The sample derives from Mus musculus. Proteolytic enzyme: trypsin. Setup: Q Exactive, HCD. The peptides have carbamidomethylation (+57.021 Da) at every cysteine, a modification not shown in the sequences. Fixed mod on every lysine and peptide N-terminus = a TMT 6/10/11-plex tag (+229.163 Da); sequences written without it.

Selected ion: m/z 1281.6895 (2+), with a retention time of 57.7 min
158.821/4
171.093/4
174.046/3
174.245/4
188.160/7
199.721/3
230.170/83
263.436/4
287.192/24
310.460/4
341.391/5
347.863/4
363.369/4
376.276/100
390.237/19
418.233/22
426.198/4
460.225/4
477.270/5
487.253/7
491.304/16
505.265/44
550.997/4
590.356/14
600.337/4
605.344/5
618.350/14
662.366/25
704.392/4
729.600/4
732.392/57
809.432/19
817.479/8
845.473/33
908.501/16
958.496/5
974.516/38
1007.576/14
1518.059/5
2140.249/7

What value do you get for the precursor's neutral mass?
2561.364 Da. Working: subtract the proton mass 1.00728 from the m/z, then multiply by 2.

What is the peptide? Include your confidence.
GMSLNLEPDNVGVVVFGNDK 99%

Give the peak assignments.
376.276 (y(1)), 230.170 (tag ion), 732.392 (b(5)), 505.265 (b(3)), 974.516 (b(7)), 845.473 (b(6)), 662.366 (y(4)), 287.192 (b(1)), 418.233 (b(2)), 809.432 (y(5)), 390.237 (a(2)), 491.304 (y(2)), 908.501 (y(6)), 1007.576 (y(7)), 618.350 (b(4)), 590.356 (a(4)), 817.479 (a(6)), 487.253 (b(3)-18), 477.270 (a(3)), 605.344 (y(3)), 426.198 (internal-PDNV), 600.337 (b(4)-18), 704.392 (a(5))

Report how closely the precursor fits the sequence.
A theoretical m/z of 1281.6855 puts the error at +3.1 ppm.

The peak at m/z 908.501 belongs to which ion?
m/z 908.501 is y(6): the last 6 residues (VFGNDK), charge 1+.